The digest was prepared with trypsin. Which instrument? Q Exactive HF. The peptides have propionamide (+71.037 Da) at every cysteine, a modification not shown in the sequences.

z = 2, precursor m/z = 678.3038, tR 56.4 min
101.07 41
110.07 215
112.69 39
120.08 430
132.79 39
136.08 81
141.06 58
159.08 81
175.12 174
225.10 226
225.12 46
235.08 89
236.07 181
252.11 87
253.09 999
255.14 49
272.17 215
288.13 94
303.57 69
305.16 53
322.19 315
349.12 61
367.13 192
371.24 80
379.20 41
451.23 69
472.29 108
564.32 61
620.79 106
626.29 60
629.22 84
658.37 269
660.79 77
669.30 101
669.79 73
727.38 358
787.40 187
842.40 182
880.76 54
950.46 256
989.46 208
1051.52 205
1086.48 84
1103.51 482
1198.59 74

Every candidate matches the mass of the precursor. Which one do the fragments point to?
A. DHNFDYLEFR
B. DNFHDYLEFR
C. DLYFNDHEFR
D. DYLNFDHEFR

A: DHNFDYLEFR.

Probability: 99%
Peaks accounted for: 175.12 [y1], 322.19 [y2], 451.23 [y3], 564.32 [y4], 727.38 [y5], 842.40 [y6], 989.46 [y7], 1103.51 [y8], 620.79 [y9++], 253.09 [b2], 367.13 [b3], 305.16 [y2-NH3], 1086.48 [y8-NH3], 235.08 [b2-H2O], 349.12 [b3-H2O], 225.10 [a2], 669.30 [precursor-H2O++], 669.79 [precursor-NH3++], 252.11 [internal-HN], 110.07 [imm. H], 120.08 [imm. F], 136.08 [imm. Y]
Another precursor seems to contribute: GTFTYEWTVPR (2+, m/z 678.83): 159.08 [b2], 272.17 [y2], 371.24 [y3], 472.29 [y4], 658.37 [y5], 787.40 [y6], 950.46 [y7], 1051.52 [y8], 1198.59 [y9]